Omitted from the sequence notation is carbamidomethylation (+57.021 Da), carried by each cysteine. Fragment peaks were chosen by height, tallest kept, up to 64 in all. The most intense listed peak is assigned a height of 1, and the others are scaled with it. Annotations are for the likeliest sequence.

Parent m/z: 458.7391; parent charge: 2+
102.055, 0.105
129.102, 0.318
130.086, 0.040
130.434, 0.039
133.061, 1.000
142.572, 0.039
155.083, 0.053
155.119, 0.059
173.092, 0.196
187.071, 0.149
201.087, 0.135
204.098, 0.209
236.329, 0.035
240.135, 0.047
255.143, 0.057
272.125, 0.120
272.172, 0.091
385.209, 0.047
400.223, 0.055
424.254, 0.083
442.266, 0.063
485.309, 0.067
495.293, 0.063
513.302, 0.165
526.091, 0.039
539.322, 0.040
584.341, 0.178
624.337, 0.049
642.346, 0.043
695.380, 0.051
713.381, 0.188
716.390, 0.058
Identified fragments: 102.055 = imm E; 133.061 = y1; 173.092 = a2; 187.071 = y2-NH3; 201.087 = b2; 204.098 = y2; 272.125 = internal AAE; 385.209 = internal LAAE; 424.254 = b4-H2O; 442.266 = b4; 485.309 = a5; 495.293 = b5-H2O; 513.302 = b5; 584.341 = b6; 695.380 = b7-H2O; 713.381 = b7; 716.390 = y7
Likeliest peptide: AEKLAAEAN (0.99)
Elemental formula: C38H65N11O15
Precursor mass error: -2.7 ppm
Intensity explained: 74%
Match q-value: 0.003
Source protein: ATP synthase subunit beta, mitochondrial (ATP2, P00830)
Taxon: Saccharomyces cerevisiae
Neutral mass: 915.464 Da

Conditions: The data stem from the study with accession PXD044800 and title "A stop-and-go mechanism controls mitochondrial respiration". The sample was taken from Saccharomyces cerevisiae. Experimental condition: material: mitochondria. The digestion used trypsin. What were the spectra measured on? Orbitrap Exploris 480.